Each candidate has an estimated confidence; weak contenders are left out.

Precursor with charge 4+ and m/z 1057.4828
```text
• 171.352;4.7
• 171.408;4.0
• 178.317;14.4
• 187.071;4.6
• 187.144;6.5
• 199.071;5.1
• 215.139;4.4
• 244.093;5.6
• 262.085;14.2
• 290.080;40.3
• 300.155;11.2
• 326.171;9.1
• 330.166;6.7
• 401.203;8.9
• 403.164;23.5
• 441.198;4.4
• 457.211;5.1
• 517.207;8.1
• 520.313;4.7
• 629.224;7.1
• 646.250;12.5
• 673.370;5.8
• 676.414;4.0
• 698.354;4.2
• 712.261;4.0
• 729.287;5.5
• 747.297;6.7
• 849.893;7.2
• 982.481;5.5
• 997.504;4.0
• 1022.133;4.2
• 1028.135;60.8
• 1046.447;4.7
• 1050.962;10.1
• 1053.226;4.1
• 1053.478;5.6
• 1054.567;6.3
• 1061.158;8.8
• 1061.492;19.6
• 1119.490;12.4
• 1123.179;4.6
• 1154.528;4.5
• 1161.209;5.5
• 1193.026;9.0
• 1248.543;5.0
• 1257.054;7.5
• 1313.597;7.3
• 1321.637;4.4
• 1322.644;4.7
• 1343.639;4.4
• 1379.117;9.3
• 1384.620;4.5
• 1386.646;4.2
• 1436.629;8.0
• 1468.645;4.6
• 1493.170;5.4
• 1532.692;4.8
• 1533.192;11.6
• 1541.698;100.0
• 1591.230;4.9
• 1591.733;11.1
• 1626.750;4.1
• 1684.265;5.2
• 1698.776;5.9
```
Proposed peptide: not identified
Neutral mass: 4225.902 Da

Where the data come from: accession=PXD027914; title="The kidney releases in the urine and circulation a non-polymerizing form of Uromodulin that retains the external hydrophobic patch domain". Sample details: organism: Homo sapiens; method: Orbitrap Fusion Lumos, trypsin digest, EThcD. Proteins were subjected to digestion with trypsin. Ions fragmented via HCD.